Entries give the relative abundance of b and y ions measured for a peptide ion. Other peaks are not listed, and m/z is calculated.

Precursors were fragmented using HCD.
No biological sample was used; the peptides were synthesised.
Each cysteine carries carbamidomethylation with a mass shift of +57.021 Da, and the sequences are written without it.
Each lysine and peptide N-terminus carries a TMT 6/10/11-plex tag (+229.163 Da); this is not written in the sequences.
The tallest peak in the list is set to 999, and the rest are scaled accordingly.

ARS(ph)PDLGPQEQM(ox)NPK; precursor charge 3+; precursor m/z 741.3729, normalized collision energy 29
312.657(170) (b3²⁺)
376.276(330) (y1)
418.697(999) (b5²⁺)
473.328(899) (y2)
475.239(420) (b6²⁺)
503.750(340) (b7²⁺)
552.276(50) (b8²⁺)
587.371(300) (y3)
608.813(260) (y8²⁺)
616.305(320) (b9²⁺)
637.324(210) (y9²⁺)
680.827(390) (b10²⁺)
693.866(230) (y10²⁺)
721.360(70) (b4)
734.407(240) (y4)
744.856(320) (b11²⁺)
799.906(350) (y12²⁺)
818.374(130) (b12²⁺)
836.386(170) (b5)
862.465(140) (y5)
875.395(210) (b13²⁺)
949.471(120) (b6)
961.456(60) (y14²⁺)
991.508(120) (y6)
1006.492(70) (b7)
1273.641(120) (y9)
1386.725(100) (y10)

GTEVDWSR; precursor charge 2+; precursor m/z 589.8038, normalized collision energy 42
175.119(699) (y1)
262.151(120) (y2)
287.192(120) (b1)
388.239(110) (b2)
448.230(999) (y3)
517.282(430) (b3)
563.257(30) (y4)
616.350(140) (b4)
662.326(70) (y5)
731.377(639) (b5)
791.368(20) (y6)
892.416(10) (y7)
917.457(20) (b6)

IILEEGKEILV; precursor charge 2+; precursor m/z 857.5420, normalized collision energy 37
231.170(60) (y2)
343.254(879) (b1)
344.254(70) (y3)
456.338(559) (b2)
569.422(280) (b3)
621.397(180) (b7²⁺)
685.918(999) (b8²⁺)
686.418(440) (y10²⁺)
698.465(240) (b4)
742.460(649) (b9²⁺)
799.002(380) (b10²⁺)
827.508(170) (b5)
830.555(40) (y5)
884.529(60) (b6)
887.576(170) (y6)
1016.619(130) (y7)
1145.661(130) (y8)
1258.746(160) (y9)
1370.830(20) (b8)
1371.830(190) (y10)

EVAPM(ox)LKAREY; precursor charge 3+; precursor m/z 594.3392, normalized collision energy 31
182.081(147) (y1)
359.213(353) (b1)
448.264(59) (y5²⁺)
458.281(323) (b2)
467.225(88) (y3)
504.806(118) (y6²⁺)
529.318(999) (b3)
538.262(176) (y4)
622.378(382) (b7²⁺)
626.850(206) (y8²⁺)
657.896(264) (b8²⁺)
662.368(176) (y9²⁺)
711.902(294) (y10²⁺)
773.406(235) (b5)
895.520(88) (y5)

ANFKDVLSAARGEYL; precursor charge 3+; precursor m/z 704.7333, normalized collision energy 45
132.102(80) (y1)
295.165(160) (y2)
301.207(320) (b1)
415.250(270) (b2)
460.292(80) (b4²⁺)
517.805(999) (b5²⁺)
562.319(120) (b3)
567.340(280) (b6²⁺)
623.882(180) (b7²⁺)
667.398(250) (b8²⁺)
702.916(90) (b9²⁺)
708.367(40) (y6)
738.435(50) (b10²⁺)
779.405(60) (y7)
866.437(180) (y8)
906.496(20) (y14²⁺)
979.521(140) (y9)
1034.604(50) (b5)
1078.589(250) (y10)
1193.616(60) (y11)

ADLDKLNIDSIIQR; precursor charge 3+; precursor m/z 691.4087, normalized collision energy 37
175.119(420) (y1)
301.207(110) (b1)
303.178(60) (y2)
416.234(400) (b2)
501.305(210) (b5²⁺)
529.318(80) (b3)
557.847(170) (b6²⁺)
614.869(300) (b7²⁺)
616.378(759) (y5)
644.345(470) (b4)
671.411(100) (b8²⁺)
714.940(400) (y10²⁺)
728.924(599) (b9²⁺)
731.405(130) (y6)
772.440(460) (b10²⁺)
828.982(350) (b11²⁺)
844.489(110) (y7)
885.524(70) (b12²⁺)
886.509(90) (y13²⁺)
949.554(170) (b13²⁺)
958.532(999) (y8)
1071.616(90) (y9)
1543.873(10) (b10)